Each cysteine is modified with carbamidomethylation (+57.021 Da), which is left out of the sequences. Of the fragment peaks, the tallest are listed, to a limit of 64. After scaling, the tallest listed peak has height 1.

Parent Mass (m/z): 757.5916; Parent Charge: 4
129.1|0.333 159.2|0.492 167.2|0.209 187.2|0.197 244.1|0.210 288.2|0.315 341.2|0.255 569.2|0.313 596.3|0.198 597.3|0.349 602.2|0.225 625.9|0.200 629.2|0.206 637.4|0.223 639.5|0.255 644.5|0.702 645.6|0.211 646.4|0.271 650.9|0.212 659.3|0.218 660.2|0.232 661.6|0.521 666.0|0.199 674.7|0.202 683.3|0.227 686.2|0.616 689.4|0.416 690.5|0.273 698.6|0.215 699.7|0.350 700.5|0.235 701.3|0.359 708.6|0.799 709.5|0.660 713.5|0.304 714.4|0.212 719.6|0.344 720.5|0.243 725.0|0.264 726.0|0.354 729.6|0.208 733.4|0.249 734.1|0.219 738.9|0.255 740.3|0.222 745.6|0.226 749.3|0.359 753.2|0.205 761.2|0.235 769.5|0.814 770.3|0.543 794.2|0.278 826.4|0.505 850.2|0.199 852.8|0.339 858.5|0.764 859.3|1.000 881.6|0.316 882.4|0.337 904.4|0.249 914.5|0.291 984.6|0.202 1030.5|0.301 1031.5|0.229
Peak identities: y3 341.2, y6 713.5, y9 1030.5, y14²⁺ 769.5, y16³⁺ 602.2, y22³⁺ 826.4, y24³⁺ 914.5, b2 159.2, b3 288.2, y1-H2O 129.1, y2-NH3 187.2, b14-H3PO4²⁺ 745.6, prec-H3PO4⁴⁺ 733.4, prec-H2O⁴⁺ 753.2, y9 isotope 1031.5
Possible peptides:
1. TGEPS(+79.97)PPHDILHEPPDVVSDDEKDHGK | 98%
Modifications: phosphorylation on S5; Calculated monoisotopic mass: 3026.3295 Da; Error: +2.6 ppm; Matched intensity: 23%; From protein: RalA-binding protein 1 (RALBP1, Q15311); Position in protein: 44-70; Species: Homo sapiens

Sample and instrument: In terms of species, the sample is from Homo sapiens. Analysis was carried out on Orbitrap Fusion Lumos. The fragment scans are low resolution (about ±0.5 m/z).